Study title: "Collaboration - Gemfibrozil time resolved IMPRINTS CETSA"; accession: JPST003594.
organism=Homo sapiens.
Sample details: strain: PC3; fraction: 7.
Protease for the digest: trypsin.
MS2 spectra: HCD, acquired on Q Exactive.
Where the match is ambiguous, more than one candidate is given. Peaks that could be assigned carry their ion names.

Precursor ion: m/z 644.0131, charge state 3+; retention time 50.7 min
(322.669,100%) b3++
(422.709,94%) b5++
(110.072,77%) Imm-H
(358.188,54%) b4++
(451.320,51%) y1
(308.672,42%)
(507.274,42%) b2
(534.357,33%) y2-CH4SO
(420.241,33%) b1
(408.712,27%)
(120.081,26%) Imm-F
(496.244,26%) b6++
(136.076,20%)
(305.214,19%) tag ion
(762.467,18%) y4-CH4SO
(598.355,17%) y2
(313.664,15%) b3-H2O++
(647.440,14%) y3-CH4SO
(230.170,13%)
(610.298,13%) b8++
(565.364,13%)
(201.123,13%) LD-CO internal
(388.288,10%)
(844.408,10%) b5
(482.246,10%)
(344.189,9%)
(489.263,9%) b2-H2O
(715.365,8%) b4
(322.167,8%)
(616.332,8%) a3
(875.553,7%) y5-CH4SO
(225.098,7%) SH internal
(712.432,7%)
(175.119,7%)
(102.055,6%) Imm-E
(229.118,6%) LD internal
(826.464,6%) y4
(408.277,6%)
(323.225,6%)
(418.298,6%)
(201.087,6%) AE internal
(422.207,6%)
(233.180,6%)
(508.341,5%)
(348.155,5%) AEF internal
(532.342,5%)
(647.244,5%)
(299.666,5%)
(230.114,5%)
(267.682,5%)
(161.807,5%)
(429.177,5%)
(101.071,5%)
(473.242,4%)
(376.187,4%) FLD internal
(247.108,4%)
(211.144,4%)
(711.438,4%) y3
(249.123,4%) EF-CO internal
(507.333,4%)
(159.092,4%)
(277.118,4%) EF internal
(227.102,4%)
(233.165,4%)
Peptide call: [+304.2071]-N[+0.9840]SHAEFLDIM[+15.9949]K[+304.2071] (prob. 0.99)
Modified residues: a TMTpro tag on the N-terminus, deamidation on N1, oxidation on M10 and a TMTpro tag on K11; Calculated monoisotopic mass: 1929.0163 Da; Precursor error: +0.6 ppm; Matched intensity: 73%; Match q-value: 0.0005; Species: Homo sapiens; Measured neutral mass: 1929.017 Da; Order taken from the database: none